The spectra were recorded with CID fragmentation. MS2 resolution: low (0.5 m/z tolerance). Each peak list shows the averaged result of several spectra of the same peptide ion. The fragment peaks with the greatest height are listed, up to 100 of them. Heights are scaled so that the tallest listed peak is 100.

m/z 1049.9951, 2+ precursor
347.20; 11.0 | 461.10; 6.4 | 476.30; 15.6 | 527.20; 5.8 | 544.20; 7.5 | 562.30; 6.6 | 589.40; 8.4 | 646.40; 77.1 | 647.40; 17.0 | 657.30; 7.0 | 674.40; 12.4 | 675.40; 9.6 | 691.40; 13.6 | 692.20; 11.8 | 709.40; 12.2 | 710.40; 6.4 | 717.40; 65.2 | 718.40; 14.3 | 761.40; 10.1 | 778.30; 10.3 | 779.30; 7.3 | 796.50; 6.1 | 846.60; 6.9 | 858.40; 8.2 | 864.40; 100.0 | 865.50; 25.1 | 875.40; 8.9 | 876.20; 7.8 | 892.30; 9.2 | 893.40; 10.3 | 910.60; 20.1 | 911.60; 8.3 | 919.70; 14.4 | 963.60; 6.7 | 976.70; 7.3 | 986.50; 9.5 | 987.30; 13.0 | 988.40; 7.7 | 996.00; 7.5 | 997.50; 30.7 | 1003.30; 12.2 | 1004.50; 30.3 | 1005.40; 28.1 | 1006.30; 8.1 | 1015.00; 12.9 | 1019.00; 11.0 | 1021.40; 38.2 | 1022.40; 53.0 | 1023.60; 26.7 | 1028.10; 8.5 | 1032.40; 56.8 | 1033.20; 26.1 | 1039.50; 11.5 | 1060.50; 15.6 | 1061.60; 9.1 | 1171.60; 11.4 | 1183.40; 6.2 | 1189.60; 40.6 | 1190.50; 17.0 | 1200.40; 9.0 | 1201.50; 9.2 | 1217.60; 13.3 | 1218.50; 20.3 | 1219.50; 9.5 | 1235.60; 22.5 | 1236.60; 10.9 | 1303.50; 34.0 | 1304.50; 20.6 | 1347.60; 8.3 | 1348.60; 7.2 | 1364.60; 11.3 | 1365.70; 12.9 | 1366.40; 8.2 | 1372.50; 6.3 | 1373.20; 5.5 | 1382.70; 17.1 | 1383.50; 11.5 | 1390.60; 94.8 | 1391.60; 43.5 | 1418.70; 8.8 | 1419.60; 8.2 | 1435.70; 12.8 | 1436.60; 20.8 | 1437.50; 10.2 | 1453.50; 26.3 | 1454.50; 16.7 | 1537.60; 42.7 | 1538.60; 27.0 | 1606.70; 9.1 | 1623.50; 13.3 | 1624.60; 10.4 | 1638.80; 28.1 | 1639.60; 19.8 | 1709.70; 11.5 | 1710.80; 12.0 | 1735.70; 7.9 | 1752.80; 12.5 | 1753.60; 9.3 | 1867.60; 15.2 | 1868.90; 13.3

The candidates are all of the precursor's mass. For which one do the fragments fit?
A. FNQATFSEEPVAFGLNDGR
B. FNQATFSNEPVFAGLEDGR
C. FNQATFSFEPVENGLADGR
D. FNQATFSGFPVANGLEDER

B fits best.

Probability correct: 0.99
Marked peaks:
m/z 347.20: y_3
m/z 476.30: y_4
m/z 589.40: y_5
m/z 646.40: y_6
m/z 717.40: y_7
m/z 864.40: y_8
m/z 963.60: y_9
m/z 1060.50: y_10
m/z 1189.60: y_11
m/z 1303.50: y_12
m/z 1390.60: y_13
m/z 1537.60: y_14
m/z 1638.80: y_15
m/z 1709.70: y_16
m/z 919.70: y_17 2+
m/z 976.70: y_18 2+
m/z 461.10: b_4
m/z 562.30: b_5
m/z 709.40: b_6
m/z 796.50: b_7
m/z 1039.50: b_9
m/z 1235.60: b_11
m/z 1382.70: b_12
m/z 1453.50: b_13
m/z 1752.80: b_16
m/z 1171.60: y_11-H2O
m/z 1372.50: y_13-H2O
m/z 544.20: b_5-H2O
m/z 691.40: b_6-H2O
m/z 778.30: b_7-H2O
m/z 892.30: b_8-H2O
m/z 893.40: b_8-NH3
m/z 1021.40: b_9-H2O
m/z 1022.40: b_9-NH3
m/z 1217.60: b_11-H2O
m/z 1218.50: b_11-NH3
m/z 1364.60: b_12-H2O
m/z 1365.70: b_12-NH3
m/z 1435.70: b_13-H2O
m/z 1436.60: b_13-NH3
m/z 1606.70: b_15-NH3
m/z 1735.70: b_16-NH3
m/z 910.60: b_8 or y_17-H2O 2+
m/z 647.40: y_6 iso1
m/z 710.40: b_6 iso1
m/z 718.40: y_7 iso1
m/z 865.50: y_8 iso1
m/z 1023.60: b_9-NH3 iso1
m/z 1061.60: y_10 iso1
m/z 1190.50: y_11 iso1
m/z 1219.50: b_11-NH3 iso1
m/z 1236.60: b_11 iso1
m/z 1304.50: y_12 iso1
m/z 1383.50: b_12 iso1
m/z 1391.60: y_13 iso1
m/z 1437.50: b_13-NH3 iso1
m/z 1454.50: b_13 iso1
m/z 1538.60: y_14 iso1
m/z 1710.80: y_16 iso1